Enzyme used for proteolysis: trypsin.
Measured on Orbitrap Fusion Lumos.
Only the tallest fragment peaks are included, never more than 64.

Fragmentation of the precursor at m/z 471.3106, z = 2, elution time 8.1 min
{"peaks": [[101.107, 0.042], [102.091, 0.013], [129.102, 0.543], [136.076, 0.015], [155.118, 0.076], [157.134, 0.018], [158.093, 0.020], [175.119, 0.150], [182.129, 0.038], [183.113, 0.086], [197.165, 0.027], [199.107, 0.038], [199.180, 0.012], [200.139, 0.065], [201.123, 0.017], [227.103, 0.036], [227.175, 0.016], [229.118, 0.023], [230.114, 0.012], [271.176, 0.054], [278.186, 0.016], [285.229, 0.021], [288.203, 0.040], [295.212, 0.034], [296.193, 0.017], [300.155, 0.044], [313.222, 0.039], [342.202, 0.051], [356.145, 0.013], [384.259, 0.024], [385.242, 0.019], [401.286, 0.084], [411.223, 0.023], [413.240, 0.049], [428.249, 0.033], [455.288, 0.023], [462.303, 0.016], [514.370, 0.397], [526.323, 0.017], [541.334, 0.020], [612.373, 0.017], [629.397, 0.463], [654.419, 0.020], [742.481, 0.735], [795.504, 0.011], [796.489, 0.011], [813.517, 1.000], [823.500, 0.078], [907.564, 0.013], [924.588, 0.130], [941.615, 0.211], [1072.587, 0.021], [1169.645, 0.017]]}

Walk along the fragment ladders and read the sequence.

The precursor has m/z 471.3106 and charge 2+, which gives a neutral mass of 940.607 Da.

y ladder, read from the C-terminal end, beginning with water plus a proton (19.018):
y1 175.119: +156.101 = R
y2 288.203: +113.084 = L/I
y3 401.286: +113.083 = L/I
y4 514.370: +113.084 = L/I
y5 629.397: +115.027 = D
y6 742.481: +113.084 = L/I
y7 813.517: +71.036 = A
End of the y ladder to MH+: 128.10 = K

Series: b; read from: N-terminus; start: a proton (1.007):
b2 200.139: +199.132 = a gap, perhaps A + K
b3 313.222: +113.083 = L/I
b4 428.249: +115.027 = D
b5 541.334: +113.085 = L/I
b6 654.419: +113.085 = L/I
Mass difference, last b ion to MH+ minus H2O: 269.18 = a gap, perhaps L/I + R

Assigned peptide KAIDIILR, theoretical mass 940.607 Da. The ladders do not distinguish L from I.

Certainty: 99%
Assignments: y1 = 175.119; y2 = 288.203; y3 = 401.286; y4 = 514.370; y5 = 629.397; y6 = 742.481; y7 = 813.517; b2 = 200.139; b3 = 313.222; b4 = 428.249; b5 = 541.334; b6 = 654.419; y1-NH3 = 158.093; y5-NH3 = 612.373; y7-H2O = 795.504; y7-NH3 = 796.489; b2-H2O = 182.129; b2-NH3 = 183.113; b3-H2O = 295.212; b3-NH3 = 296.193; b4-NH3 = 411.223; a1 = 101.107; a3 = 285.229; precursor-H2O++ = 462.303; precursor = 941.615; int. II-CO = 199.180; int. ID-CO = 201.123; int. II = 227.175; int. ID = 229.118; int. AID = 300.155; int. IDI = 342.202; int. AIDI = 413.240; int. IDII = 455.288